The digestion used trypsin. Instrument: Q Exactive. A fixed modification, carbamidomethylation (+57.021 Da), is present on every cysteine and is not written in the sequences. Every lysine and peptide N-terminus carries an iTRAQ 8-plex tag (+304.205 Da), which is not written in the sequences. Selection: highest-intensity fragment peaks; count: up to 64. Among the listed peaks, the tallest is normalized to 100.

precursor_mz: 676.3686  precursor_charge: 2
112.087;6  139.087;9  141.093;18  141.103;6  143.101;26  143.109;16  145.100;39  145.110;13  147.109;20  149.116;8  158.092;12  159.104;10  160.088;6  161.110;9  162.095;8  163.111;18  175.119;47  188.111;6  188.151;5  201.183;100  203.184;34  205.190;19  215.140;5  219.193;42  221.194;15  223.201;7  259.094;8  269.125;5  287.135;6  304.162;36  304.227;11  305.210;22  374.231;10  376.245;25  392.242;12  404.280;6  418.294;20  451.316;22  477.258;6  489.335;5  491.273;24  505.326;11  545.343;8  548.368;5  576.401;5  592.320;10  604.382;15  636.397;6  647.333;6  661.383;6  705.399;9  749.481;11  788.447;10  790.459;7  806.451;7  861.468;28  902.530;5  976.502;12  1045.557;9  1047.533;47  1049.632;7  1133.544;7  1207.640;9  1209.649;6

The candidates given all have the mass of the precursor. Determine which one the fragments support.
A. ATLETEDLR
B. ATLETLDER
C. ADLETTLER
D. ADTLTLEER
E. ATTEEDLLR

Option: D; peptide: ADTLTLEER. Ion matches (b and y): 3 for A, 4 for B, 6 for C, 10 for D and 3 for E.

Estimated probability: 99%
Labelled peaks: 112.087 -> imm R-NH3, 158.092 -> y1-NH3, 175.119 -> y1, 287.135 -> y2-NH3, 304.162 -> y2, 305.210 -> whole tag, 376.245 -> b1, 491.273 -> b2, 592.320 -> b3, 647.333 -> y5, 705.399 -> b4, 788.447 -> b5-H2O, 806.451 -> b5, 861.468 -> y7, 976.502 -> y8